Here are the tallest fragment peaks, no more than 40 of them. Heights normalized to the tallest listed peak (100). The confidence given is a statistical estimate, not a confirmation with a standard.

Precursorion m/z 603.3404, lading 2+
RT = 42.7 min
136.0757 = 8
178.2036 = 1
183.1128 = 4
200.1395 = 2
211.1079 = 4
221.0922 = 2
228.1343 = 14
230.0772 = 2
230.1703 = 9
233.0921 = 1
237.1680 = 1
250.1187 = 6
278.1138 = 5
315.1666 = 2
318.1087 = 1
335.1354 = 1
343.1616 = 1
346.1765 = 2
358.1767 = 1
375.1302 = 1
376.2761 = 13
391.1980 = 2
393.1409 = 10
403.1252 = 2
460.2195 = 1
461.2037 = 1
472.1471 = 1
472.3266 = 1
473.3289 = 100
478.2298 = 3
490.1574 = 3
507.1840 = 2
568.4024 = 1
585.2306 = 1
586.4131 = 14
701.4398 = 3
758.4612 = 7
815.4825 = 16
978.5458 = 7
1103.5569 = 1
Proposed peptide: INYGGDIPK(tmt) (confident, 99%)
Molecular formula: C52[13C]4H89N12[15N]O16
Calculated mass: 1204.6655 Da
Explained intensity: 88%
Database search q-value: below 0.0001
What each peak is:
- 376.2761: y1
- 473.3289: y2
- 586.4131: y3
- 701.4398: y4
- 758.4612: y5
- 815.4825: y6
- 978.5458: y7
- 228.1343: b2
- 391.1980: b3
- 568.4024: y3-H2O
- 211.1079: b2-NH3
- 200.1395: a2
- 221.0922: YG internal
- 230.0772: GGD internal
- 250.1187: NY-CO internal
- 278.1138: NY internal
- 335.1354: NYG internal
- 343.1616: GGDI internal
- 393.1409: YGGD internal
- 136.0757: imm(Y)
- 230.1703: intact tag

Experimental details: The sample material stems from Mus musculus. Conditions of this sample: run type: fraction series; material: liver; genotype: Hlcs floxed; time: 24 h fasted; tmt mix: eGFP-injected control and iCre-injected Hlcs liver knockout; fraction: 21. enzyme=trypsin. Instrument used: Orbitrap Fusion Lumos. Fragmentation used: HCD.